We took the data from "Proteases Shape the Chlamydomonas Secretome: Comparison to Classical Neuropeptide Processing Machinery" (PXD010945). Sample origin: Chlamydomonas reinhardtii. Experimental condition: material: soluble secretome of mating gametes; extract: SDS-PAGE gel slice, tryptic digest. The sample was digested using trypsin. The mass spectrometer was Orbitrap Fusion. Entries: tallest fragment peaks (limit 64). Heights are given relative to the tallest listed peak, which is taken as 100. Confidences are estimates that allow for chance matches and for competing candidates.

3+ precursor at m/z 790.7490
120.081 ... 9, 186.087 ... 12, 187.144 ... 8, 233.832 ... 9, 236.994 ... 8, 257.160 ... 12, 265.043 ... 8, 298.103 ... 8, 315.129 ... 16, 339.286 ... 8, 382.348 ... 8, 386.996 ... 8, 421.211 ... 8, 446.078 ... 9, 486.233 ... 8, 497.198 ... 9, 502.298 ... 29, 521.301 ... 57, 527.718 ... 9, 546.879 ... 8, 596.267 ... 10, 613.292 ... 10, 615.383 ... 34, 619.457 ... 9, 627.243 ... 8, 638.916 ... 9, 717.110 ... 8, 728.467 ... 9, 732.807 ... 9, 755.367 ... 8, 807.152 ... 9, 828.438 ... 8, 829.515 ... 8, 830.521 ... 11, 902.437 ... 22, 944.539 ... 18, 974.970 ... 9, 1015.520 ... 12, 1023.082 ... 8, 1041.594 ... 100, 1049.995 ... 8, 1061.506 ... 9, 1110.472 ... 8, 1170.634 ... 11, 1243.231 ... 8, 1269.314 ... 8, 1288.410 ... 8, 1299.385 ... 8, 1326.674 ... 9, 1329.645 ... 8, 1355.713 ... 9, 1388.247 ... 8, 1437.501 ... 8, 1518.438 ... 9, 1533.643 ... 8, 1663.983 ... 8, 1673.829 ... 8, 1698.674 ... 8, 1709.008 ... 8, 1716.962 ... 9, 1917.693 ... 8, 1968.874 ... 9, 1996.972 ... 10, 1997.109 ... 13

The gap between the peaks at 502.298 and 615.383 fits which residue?
That is a gap of 113.085, so it matches leucine or isoleucine (L/I) (residue mass 113.084).

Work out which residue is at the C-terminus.
Lysine, symbol K.

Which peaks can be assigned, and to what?
y4 (502.298); y5 +I (615.383); y6 +I (728.467); y7 +T (829.515); y8 +D (944.539); y9 +P (1041.594); y9 2+ (521.301); y10 +E (1170.634); y12 +GQ (1355.713); b3 +GAG (186.087); b7 (613.292); b9 +AA (755.367); b10 +F (902.437); b11 +I (1015.520); b14 +GQE (1329.645); b6-NH3 (497.198); b7-NH3 (596.267); int GQE (315.129); Imm-F (120.081)

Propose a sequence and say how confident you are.
GAGVDNVAAFIGQEPDTIINQLK (0.99)

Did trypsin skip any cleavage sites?
It has none.

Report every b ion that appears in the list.
b3, b7, b9, b10, b11 and b14.

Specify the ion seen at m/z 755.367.
Peak m/z 755.367 -> b9: the first 9 residues (GAGVDNVAA), charge 1+.